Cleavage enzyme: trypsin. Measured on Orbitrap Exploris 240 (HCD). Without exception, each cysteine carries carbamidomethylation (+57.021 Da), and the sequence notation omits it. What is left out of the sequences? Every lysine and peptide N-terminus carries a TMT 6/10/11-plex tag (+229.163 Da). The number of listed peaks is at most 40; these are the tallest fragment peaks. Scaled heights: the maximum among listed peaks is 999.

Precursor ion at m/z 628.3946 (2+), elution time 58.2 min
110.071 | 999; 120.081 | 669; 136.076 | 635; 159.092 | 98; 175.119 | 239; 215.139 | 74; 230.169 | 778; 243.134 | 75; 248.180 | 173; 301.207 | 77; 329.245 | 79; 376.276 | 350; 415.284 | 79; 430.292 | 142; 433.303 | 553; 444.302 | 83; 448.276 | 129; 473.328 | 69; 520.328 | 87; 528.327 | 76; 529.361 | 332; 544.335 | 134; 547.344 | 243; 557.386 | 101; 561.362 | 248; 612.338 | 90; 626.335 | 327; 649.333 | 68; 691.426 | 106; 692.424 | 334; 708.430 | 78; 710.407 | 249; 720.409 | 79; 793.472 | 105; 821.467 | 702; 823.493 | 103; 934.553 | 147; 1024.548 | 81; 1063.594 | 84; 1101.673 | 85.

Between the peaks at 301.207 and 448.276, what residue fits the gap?
The difference is 147.069, which corresponds to phenylalanine (F), residue mass 147.068.

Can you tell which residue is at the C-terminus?
Lysine (K)

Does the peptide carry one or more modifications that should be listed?
The answer is no.

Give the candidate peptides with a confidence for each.
1. AFVVSFK (strong)

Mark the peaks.
120.081 → imm(F)
230.169 → intact tag
301.207 → b1
376.276 → y1
448.276 → b2
547.344 → b3
691.426 → y4-H2O
692.424 → y4-NH3

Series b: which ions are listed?
b1, b2 and b3.

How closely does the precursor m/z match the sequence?
Since the calculated m/z is 628.3944, the error works out to +0.4 ppm.

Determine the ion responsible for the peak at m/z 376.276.
The identity of the m/z 376.276 peak is y1: the last residue (K), charge 1+.

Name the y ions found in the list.
y1.